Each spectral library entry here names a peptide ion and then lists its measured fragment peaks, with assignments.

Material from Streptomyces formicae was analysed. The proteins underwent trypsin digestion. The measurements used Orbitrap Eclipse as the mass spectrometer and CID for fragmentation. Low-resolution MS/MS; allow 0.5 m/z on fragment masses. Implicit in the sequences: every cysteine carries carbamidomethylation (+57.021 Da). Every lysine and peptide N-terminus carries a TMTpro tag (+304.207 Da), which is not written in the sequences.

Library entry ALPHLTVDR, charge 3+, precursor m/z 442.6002
175.09	0.092 [y1]
207.09	0.020
235.10	0.026
293.67	0.046
294.21	0.050
295.11	0.030
340.27	0.025
347.80	0.035
348.21	0.283 [a1]
348.72	0.044
361.72	0.053
362.25	1.000 [b4²⁺]
362.76	0.117
363.07	0.016
368.73	0.066
369.19	0.032
376.23	0.045 [b1]
381.19	0.016
389.23	0.066 [y3]
404.70	0.039
405.25	0.016
410.17	0.031
414.29	0.097
418.74	0.289 [b5²⁺]
419.22	0.287
419.87	0.057
430.41	0.023
433.20	0.025
433.66	0.037
436.23	0.072
436.67	0.541 [parent-H2O³⁺]
437.39	0.016
451.34	0.022
460.21	0.040
461.17	0.018
469.27	0.062 [b6²⁺]
489.34	0.485 [b2]
490.24	0.612 [y4]
491.18	0.103 [y4 M+1]
509.73	0.026
567.35	0.060
567.90	0.021
576.33	0.291 [b8²⁺]
576.82	0.086
577.23	0.027
583.32	0.030
583.90	0.018
584.32	0.016
584.81	0.028
585.23	0.064
585.74	0.052
586.34	0.158 [b3]
586.92	0.019
589.26	0.032
590.38	0.059
603.37	0.573 [y5]
604.35	0.131 [y5 M+1]
633.42	0.018
723.46	0.043 [b4]
728.37	0.018
740.30	0.055 [y6]
740.62	0.032
741.38	0.023
837.41	0.029 [y7]
How sure: 99%

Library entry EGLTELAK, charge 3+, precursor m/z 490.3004
175.11	0.019
261.69	0.016
274.20	0.027
305.19	0.021
311.23	0.016
318.22	0.079 [y3²⁺]
318.78	0.028
319.24	0.019
323.19	0.043
324.23	0.018
325.22	0.017
344.12	0.026
382.74	0.032 [y4²⁺]
384.22	0.018
388.24	0.059
389.25	0.019
408.65	0.124 [b5-H2O²⁺]
409.21	0.123
417.66	0.162 [b5²⁺]
418.23	0.091
450.34	0.061
451.30	0.913 [y1]
452.32	0.299 [y1 M+1]
453.27	0.049
455.63	0.062
461.24	0.058
462.33	0.054
465.34	0.061
468.80	0.189
469.73	0.068
472.39	0.055
473.28	0.142 [b2-H2O]
474.29	0.765 [b6²⁺]
474.92	1.000
481.37	0.052
481.80	0.082
501.34	0.023
504.42	0.027 [y2-H2O]
509.12	0.016
509.75	0.567 [b7²⁺]
510.32	0.907
522.37	0.633 [y2]
523.35	0.259 [y2 M+1]
524.47	0.018
550.38	0.017
576.20	0.019
604.39	0.040 [b3]
605.25	0.031
621.32	0.030
621.80	0.017
632.97	0.016
635.44	0.048 [y3]
636.41	0.020 [y3 M+1]
653.33	0.031
656.74	0.022
657.11	0.016
657.44	0.026
658.37	0.017
705.45	0.023 [b4]
706.60	0.016
833.51	0.018
834.44	0.259 [b5]
835.46	0.196
836.50	0.046
How sure: 99%

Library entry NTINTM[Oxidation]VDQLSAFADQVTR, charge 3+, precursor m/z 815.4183
276.11	0.074 [y2]
451.29	0.060
498.20	0.054
503.33	0.104 [y4]
547.81	0.081 [b7²⁺]
618.34	0.255 [y5]
619.35	0.102 [y5 M+1]
633.40	0.110 [b3]
634.43	0.058 [b3 M+1]
652.48	0.049
669.31	0.115 [b9²⁺]
669.81	0.109
689.38	0.243 [y6]
690.32	0.096 [y6 M+1]
706.00	0.059
706.51	0.072
717.22	0.082
725.85	0.677 [b10²⁺ or y13²⁺]
726.47	1.000
747.45	0.073 [b4]
760.30	0.074
760.82	0.076
769.37	0.067
769.90	0.122 [b11²⁺]
779.95	0.073
780.47	0.175
780.84	0.100
781.18	0.055
789.31	0.071
794.64	0.052
795.86	0.213
796.39	0.302 [b12-H2O²⁺]
797.01	0.089
798.57	0.056
804.02	0.142
836.44	0.320 [y7]
837.47	0.220 [y7 M+1]
878.45	0.108 [b13²⁺]
878.97	0.204
879.49	0.052
907.48	0.172 [y8]
908.48	0.106 [y8 M+1]
913.95	0.104
914.45	0.196 [b14²⁺]
914.92	0.057
943.55	0.136
981.38	0.076
994.52	0.315 [y9]
995.50	0.309
996.53	0.105
1024.49	0.049
1029.42	0.050
1067.56	0.054
1085.00	0.100
1085.53	0.433 [b17²⁺]
1086.10	0.234
1094.57	0.099 [b7]
1095.58	0.064 [b7 M+1]
1107.51	0.056 [y10]
1108.50	0.069
1127.04	0.049
1127.53	0.050
1136.00	0.133 [b18²⁺]
1136.51	0.094
How sure: 99%

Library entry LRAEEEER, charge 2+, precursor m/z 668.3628
286.09	0.026 [y2-H2O]
304.17	0.387 [y2]
305.17	0.035
321.16	0.082
336.23	0.036
415.23	0.023 [y3-H2O]
429.08	0.024
430.08	0.029
433.17	0.129 [y3]
473.27	0.036
539.27	0.032
539.80	0.068
562.24	0.137 [y4]
563.40	0.034 [y4 M+1]
574.36	0.041 [b2]
575.35	0.032
581.32	0.082 [b7²⁺]
582.40	0.026
590.33	0.195
590.83	0.031
592.34	0.023
593.40	0.029
594.75	0.036
615.75	0.145
619.24	0.034
620.36	0.050
624.38	0.046
632.19	0.029
633.30	0.025
635.34	0.046
636.33	0.028
637.26	0.029
638.03	0.030
638.35	0.483
638.91	0.094
641.74	0.028
647.39	0.149
649.97	0.032
650.42	1.000
651.30	0.206
656.24	0.032
659.30	0.271 [parent-H2O²⁺]
659.86	0.743
716.35	0.037
717.40	0.040
762.29	0.042 [y6]
774.52	0.141 [b4]
903.57	0.230 [b5]
904.41	0.027 [b5 M+1]
1004.52	0.078
1015.54	0.026 [b6-NH3]
1032.57	0.826 [b6]
1033.55	0.076 [b6 M+1]
1078.49	0.038
1133.59	0.036 [a7]
1161.62	0.397 [b7]
1162.61	0.085 [b7 M+1]
1163.60	0.042
1174.66	0.026
1175.51	0.031
1178.58	0.074
1179.59	0.111
1180.59	0.092
1181.54	0.055
How sure: 95%